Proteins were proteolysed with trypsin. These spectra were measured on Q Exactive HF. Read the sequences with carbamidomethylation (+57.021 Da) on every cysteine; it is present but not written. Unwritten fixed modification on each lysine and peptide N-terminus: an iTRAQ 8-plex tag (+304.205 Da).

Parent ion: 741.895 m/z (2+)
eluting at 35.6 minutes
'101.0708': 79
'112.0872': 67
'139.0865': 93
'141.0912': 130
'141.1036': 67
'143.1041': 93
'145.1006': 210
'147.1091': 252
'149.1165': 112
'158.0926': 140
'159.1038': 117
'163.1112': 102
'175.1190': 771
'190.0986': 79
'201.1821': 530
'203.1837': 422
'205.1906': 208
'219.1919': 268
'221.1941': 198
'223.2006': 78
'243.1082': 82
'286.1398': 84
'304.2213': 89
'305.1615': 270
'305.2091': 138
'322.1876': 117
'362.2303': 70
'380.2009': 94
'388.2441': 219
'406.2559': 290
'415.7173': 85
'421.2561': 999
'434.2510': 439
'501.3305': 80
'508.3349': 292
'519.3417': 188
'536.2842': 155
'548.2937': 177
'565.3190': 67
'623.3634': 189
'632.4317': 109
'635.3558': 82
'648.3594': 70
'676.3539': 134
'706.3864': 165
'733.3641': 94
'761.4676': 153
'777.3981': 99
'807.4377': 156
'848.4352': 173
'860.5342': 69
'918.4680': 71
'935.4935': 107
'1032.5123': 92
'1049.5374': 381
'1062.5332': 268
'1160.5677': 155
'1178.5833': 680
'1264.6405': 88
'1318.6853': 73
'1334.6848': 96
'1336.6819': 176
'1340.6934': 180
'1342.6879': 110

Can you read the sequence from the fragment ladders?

With a charge of 2+, the precursor at m/z 741.895 amounts to 1481.775 Da as a neutral molecule.

From a start of water plus a proton (19.018), the y ions read from the C-terminal end:
y1 175.1190: +156.1012 = R
y2 322.1876: +147.0686 = F
y3 421.2561: +99.0685 = V
y4 536.2842: +115.0281 = D
y5 635.3558: +99.0716 = V
y6 706.3864: +71.0306 = A
y7 807.4377: +101.0513 = T
y8 935.4935: +128.0558 = Q
y9 1049.5374: +114.0439 = N
Step from the final y ion to the whole peptide (MH+): 433.25 = E with the terminal +304.21

b ions read from the N-terminal end; the starting point is a proton (1.007):
b1 434.2510: +433.2437 = E with the terminal +304.21
b2 548.2937: +114.0427 = N
b3 676.3539: +128.0602 = Q
b4 777.3981: +101.0442 = T
b5 848.4352: +71.0371 = A
b7 1062.5332: +214.0980 = perhaps D + V (order unknown)
Subtract the last b ion from the whole peptide (MH+, less water): 402.24 = a gap of unknown composition

Peptide: ENQTAVDVFR | calculated mass: 1481.778 Da.

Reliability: secure, 99%
Marked peaks:
imm Q 101.0708
imm R-NH3 112.0872
y1-NH3 158.0926
y1 175.1190
int NQ 243.1082
int AVD 286.1398
y2-NH3 305.1615
y2 322.1876
a1 406.2559
y3 421.2561
b1 434.2510
y4 536.2842
b2 548.2937
y5 635.3558
a3 648.3594
b3 676.3539
y6 706.3864
b4 777.3981
y7 807.4377
b5 848.4352
y8-NH3 918.4680
y8 935.4935
y9-NH3 1032.5123
y9 1049.5374
b7 1062.5332